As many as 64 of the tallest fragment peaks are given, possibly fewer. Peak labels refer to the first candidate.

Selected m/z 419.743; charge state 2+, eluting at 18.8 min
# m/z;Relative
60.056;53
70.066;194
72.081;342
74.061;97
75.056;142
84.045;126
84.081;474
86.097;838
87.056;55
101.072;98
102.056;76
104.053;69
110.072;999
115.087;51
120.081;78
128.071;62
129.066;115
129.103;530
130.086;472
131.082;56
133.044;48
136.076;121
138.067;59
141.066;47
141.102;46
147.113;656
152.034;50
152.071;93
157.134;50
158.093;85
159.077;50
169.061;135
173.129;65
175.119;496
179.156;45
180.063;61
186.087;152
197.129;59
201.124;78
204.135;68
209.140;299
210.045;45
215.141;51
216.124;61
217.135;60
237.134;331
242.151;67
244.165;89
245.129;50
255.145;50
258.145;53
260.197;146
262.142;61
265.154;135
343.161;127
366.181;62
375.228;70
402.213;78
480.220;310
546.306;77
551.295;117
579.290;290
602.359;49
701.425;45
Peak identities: {"V immonium": 72.081, "E-H2O immonium": 84.045, "K-NH3 immonium": 84.081, "L/I immonium": 86.097, "N immonium": 87.056, "E immonium": 102.056, "H immonium": 110.072, "y1-H2O": 129.103, "y1-NH3": 130.086, "y1": 147.113, "a2": 209.140, "b2": 237.134, "y2": 260.197, "int(VEN)": 343.161, "b3": 366.181, "b4": 480.220, "a5": 551.295, "b5": 579.290, "y5": 602.359, "y6": 701.425}
Possible peptides:
1) HVENVLK (50%)
2) HVENVIK (50%)

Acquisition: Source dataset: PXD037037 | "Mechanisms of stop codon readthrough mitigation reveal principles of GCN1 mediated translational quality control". The study covers Caenorhabditis elegans and Homo sapiens. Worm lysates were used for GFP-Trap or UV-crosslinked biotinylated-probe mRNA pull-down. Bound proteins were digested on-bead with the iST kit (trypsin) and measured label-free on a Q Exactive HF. Digestion of the proteins employed trypsin. Fragmentation by HCD; spectra measured on Q Exactive HF.